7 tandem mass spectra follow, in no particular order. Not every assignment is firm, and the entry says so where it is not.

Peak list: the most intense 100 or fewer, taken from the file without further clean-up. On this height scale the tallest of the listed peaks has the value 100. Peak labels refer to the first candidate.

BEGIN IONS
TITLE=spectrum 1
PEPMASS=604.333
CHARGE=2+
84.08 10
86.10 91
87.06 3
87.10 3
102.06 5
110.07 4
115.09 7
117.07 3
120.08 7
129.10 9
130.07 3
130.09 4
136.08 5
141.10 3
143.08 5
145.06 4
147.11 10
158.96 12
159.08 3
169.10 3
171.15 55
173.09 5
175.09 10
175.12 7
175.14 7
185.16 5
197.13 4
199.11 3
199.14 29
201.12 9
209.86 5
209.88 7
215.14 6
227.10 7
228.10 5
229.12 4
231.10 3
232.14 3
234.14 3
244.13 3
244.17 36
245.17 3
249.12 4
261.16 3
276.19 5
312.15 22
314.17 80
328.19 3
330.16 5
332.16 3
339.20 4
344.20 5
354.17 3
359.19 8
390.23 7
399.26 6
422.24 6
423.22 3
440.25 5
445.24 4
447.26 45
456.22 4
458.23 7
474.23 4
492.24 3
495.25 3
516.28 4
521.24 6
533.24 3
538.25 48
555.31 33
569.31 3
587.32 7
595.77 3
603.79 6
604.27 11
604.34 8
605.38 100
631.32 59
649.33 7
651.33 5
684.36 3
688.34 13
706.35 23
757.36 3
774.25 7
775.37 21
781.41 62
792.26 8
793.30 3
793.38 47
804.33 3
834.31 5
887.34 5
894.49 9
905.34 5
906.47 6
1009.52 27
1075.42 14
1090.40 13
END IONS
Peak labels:
y1 +K	147.11
y2 +P	244.17
y3 +D	359.19
y5 +PV	555.31
y6 +E	684.36
y7 +P	781.41
y8 +L	894.49
y9 +D	1009.52
b2 +VV	199.14
b3 +D	314.17
y1-H2O	129.10
y1-NH3	130.09
y4-H2O	440.25
a2	171.15
PV internal	197.13
PE-CO internal	199.11
DL-CO internal	201.12
PE internal	227.10
DL internal	229.12
PVD internal	312.15
VDL internal	328.19
PEPV internal	423.22
PEPVD internal	538.25
imm(K-NH3)	84.08
imm(L/I)	86.10
imm(E)	102.06
imm(L/I) 13C	87.10
y2 13C	245.17
Top hit: VVDLPEPVDPK
How sure: almost certain
Cleavages seen: 8 of 10 | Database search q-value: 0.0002 | Residues whose order the peaks leave open: P7-V8

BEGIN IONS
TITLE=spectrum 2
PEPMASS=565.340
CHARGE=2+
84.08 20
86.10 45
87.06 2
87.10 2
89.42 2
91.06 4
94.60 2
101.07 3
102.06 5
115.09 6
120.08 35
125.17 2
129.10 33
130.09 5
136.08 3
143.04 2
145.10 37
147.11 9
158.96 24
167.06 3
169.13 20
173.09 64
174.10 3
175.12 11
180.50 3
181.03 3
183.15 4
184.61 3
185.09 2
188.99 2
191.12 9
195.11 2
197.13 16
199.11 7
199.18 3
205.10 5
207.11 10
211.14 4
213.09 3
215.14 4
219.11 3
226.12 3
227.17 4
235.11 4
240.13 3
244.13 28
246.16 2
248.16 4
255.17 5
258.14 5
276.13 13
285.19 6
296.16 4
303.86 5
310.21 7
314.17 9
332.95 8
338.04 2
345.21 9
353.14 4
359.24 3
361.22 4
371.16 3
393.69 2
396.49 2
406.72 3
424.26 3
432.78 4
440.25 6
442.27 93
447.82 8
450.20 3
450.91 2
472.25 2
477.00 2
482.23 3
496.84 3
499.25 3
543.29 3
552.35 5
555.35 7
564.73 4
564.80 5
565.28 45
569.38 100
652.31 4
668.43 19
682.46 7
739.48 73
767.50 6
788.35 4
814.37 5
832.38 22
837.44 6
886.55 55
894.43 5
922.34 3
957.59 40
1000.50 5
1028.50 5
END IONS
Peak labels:
y1 +R	175.12
y2 +A	246.16
y3 +L	359.24
y5 +PI	569.38
y5^2	285.19
y6 +L	682.46
y7 +G	739.48
y8 +F	886.55
y9 +A	957.59
b2 +TA	173.09
b3 +A	244.13
y5-NH3	552.35
b3-H2O	226.12
b6-H2O	543.29
a2	145.10
LP-CO internal	183.15
AF-CO internal	191.12
IL-CO internal	199.18
FG internal	205.10
LP internal	211.14
AF internal	219.11
IL internal	227.17
AFG internal	276.13
imm(L/I)	86.10
imm(F)	120.08
imm(L/I) 13C	87.10
b2 13C	174.10
Top hit: TAAFGLPILAR
How sure: almost certain
Cleavages seen: 8 of 10 | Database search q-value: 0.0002 | Residues whose order the peaks leave open: T1-A2, P7-I8

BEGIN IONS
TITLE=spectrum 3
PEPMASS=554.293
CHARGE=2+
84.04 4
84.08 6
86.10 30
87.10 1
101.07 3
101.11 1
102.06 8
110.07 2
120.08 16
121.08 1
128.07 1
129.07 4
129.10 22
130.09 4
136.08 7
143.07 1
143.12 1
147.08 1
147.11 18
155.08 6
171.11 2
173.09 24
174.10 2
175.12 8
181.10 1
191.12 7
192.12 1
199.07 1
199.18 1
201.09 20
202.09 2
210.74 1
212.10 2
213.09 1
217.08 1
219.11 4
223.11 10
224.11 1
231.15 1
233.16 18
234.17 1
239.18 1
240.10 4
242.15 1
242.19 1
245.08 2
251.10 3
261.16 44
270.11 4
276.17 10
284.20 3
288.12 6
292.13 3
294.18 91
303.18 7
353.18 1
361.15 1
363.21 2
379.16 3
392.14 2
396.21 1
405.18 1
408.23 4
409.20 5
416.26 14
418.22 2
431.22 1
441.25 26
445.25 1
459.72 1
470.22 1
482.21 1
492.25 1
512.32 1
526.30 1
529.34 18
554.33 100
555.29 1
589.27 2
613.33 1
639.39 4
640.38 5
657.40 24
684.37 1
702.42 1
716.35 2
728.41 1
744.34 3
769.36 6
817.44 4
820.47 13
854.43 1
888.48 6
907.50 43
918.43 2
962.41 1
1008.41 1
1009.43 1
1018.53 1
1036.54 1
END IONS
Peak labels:
y1 +R	175.12
y2 +Q	303.18
y3 +L	416.26
y4 +I	529.34
y5 +Q	657.40
y6 +Y	820.47
y7 +S	907.50
y8 +E	1036.54
b2 +AE	201.09
b3 +S	288.12
y4-NH3	512.32
y5-NH3	640.38
y7-H2O^2	445.25
y8-H2O	1018.53
b3-H2O	270.11
a2	173.09
SYQ-H2O internal	361.15
SYQ internal	379.16
SYQI internal	492.25
imm(E-H2O)	84.04
imm(L/I)	86.10
imm(Q)	101.07
imm(E)	102.06
imm(Y)	136.08
imm(L/I) 13C	87.10
a2 13C	174.10
b2 13C	202.09
Top hit: AESYQILQR
How sure: almost certain
Cleavages seen: 8 of 8 | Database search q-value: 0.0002 | Residues whose order the peaks leave open: none

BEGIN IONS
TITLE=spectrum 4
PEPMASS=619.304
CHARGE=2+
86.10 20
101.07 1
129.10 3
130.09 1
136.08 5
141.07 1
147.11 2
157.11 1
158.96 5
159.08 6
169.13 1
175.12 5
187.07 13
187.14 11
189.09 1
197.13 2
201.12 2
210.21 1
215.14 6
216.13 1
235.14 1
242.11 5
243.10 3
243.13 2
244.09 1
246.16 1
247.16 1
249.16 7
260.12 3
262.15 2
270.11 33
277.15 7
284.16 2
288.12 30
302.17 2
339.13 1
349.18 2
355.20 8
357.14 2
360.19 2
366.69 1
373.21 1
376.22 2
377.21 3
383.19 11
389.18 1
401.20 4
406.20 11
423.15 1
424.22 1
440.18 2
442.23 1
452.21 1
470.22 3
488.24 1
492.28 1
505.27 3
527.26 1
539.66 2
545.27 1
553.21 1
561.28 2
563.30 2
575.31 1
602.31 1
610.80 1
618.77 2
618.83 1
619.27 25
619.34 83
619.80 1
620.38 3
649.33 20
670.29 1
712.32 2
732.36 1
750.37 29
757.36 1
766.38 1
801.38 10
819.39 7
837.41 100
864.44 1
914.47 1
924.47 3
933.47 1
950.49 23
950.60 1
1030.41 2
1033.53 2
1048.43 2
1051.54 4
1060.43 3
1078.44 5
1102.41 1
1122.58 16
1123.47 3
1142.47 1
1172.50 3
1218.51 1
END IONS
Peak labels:
y1 +R	175.12
y2 +S	262.15
y3 +S	349.18
y4 +G	406.20
y5 +V	505.27
y7 +SG	649.33
y8 +T	750.37
y9 +S	837.41
y10 +I	950.49
y11 +T	1051.54
y12 +A	1122.58
b2 +DA	187.07
b3 +T	288.12
b4 +I	401.20
b5 +S	488.24
y1-H2O	157.11
y4-NH3	389.18
y6-NH3	545.27
y8-H2O	732.36
y8-H2O^2	366.69
y9-H2O	819.39
y11-H2O	1033.53
b3-H2O	270.11
b4-H2O	383.19
b5-H2O	470.22
a2	159.08
a3	260.12
a4	373.21
TI-CO internal	187.14
ST internal	189.09
TI-H2O internal	197.13
IS internal	201.12
TI internal	215.14
TIS-H2O internal	284.16
TIS internal	302.17
imm(L/I)	86.10
Top hit: DATISTSGVGSSR
How sure: almost certain
Cleavages seen: 11 of 12 | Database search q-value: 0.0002 | Residues whose order the peaks leave open: S7-G8

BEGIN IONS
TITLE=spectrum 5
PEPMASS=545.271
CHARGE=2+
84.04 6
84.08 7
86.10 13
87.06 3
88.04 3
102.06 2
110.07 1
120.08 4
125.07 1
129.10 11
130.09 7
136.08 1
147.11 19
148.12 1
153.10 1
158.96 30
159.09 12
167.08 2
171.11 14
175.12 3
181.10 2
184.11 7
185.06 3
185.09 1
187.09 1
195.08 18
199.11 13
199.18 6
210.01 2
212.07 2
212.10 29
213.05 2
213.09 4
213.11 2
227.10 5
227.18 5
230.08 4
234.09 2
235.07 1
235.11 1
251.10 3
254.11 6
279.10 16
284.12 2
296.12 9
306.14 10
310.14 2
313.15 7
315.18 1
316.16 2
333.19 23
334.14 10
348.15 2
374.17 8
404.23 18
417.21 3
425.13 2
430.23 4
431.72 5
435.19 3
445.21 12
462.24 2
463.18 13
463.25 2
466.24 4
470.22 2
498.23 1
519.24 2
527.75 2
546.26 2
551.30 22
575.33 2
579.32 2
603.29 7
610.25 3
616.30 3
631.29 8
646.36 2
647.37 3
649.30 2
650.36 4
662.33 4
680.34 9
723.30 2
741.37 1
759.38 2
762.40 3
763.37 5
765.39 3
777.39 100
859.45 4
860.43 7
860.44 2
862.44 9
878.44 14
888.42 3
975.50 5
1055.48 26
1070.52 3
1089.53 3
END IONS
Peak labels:
y1 +K	147.11
y2 +W	333.19
y3 +A	404.23
y4 +F	551.30
y5 +E	680.34
y6 +P	777.39
y7 +T	878.44
y8 +P	975.50
b2 +NP	212.10
b3 +T	313.15
y1-H2O	129.10
y1-NH3	130.09
y2-H2O	315.18
y2-NH3	316.16
y5-H2O	662.33
y6-H2O	759.38
y7-H2O	860.43
b2-NH3	195.08
b3-NH3	296.12
a1	87.06
a2	184.11
parent	1089.53
PT-CO internal	171.11
PT-H2O internal	181.10
PT internal	199.11
PE internal	227.10
EFA internal	348.15
PEF internal	374.17
PEFA internal	445.21
PEFAW internal	631.29
imm(E-H2O)	84.04
imm(K-NH3)	84.08
imm(E)	102.06
imm(F)	120.08
imm(W)	159.09
y1 13C	148.12
b2 13C	213.11
Top hit: NPTPEFAWK
How sure: almost certain
Cleavages seen: 8 of 8 | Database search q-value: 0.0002 | Residues whose order the peaks leave open: none

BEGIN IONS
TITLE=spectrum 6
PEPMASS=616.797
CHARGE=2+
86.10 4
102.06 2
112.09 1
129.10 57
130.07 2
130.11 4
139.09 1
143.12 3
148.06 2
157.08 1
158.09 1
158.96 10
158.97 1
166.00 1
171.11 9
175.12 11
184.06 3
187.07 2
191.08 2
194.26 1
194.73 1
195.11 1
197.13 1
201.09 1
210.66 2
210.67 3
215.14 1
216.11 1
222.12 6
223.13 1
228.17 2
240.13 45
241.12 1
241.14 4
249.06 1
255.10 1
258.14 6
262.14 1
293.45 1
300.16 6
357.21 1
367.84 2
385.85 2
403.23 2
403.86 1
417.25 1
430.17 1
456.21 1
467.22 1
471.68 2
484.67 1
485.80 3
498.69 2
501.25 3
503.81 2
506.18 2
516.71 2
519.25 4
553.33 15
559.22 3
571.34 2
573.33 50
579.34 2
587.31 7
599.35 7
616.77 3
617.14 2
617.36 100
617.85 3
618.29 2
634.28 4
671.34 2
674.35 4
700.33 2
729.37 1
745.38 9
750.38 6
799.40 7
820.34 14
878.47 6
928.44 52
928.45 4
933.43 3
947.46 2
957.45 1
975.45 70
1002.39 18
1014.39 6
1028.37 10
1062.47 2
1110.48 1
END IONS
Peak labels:
y1 +R	175.12
y7	975.45
b2 +KE	258.14
y1-NH3	158.09
y5-NH3	700.33
y7-H2O	957.45
b2-H2O	240.13
b2-NH3	241.12
imm(E)	102.06
imm(R-NH3)	112.09
b2-H2O 13C	241.14
Top hit: KEEEEERQR
How sure: more likely than not

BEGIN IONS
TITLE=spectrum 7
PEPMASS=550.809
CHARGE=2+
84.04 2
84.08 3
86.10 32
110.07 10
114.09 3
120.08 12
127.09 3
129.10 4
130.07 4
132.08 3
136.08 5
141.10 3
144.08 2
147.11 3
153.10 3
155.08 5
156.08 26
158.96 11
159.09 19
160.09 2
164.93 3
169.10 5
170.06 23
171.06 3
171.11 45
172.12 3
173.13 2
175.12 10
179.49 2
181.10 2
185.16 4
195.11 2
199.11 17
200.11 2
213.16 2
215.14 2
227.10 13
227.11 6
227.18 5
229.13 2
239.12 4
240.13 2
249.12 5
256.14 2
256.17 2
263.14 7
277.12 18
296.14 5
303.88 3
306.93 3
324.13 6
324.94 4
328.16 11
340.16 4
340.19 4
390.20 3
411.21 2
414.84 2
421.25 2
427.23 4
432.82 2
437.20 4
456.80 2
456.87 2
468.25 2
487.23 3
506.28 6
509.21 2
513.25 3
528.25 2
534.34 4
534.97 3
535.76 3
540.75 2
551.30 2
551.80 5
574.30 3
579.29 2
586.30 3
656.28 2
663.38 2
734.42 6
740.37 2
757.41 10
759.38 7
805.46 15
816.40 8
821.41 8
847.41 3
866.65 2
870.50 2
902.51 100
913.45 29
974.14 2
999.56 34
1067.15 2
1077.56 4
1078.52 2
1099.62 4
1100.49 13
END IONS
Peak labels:
y1 +R	175.12
y3 +FV	421.25
y4 +L	534.34
y5 +E	663.38
y6 +A	734.42
y7 +A	805.46
y8 +P	902.51
y9 +P	999.56
b2 +TP	199.11
b2-H2O	181.10
a2	171.11
PAA internal	240.13
ELF internal	390.20
imm(E-H2O)	84.04
imm(L/I)	86.10
imm(F)	120.08
a2 13C	172.12
b2 13C	200.11
Top hit: TPPAAELFVR
How sure: almost certain
Cleavages seen: 8 of 9 | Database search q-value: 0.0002 | Residues whose order the peaks leave open: F8-V9

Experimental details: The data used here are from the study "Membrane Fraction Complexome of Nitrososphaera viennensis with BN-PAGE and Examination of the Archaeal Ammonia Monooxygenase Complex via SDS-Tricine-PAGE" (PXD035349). Sample: Nitrososphaera viennensis EN76. Enzymatic digestion was performed using trypsin. The experiment used Q Exactive HF as its mass spectrometer. The peak lists were processed by MaxQuant, which moves fragments of known charge to their 1+ m/z.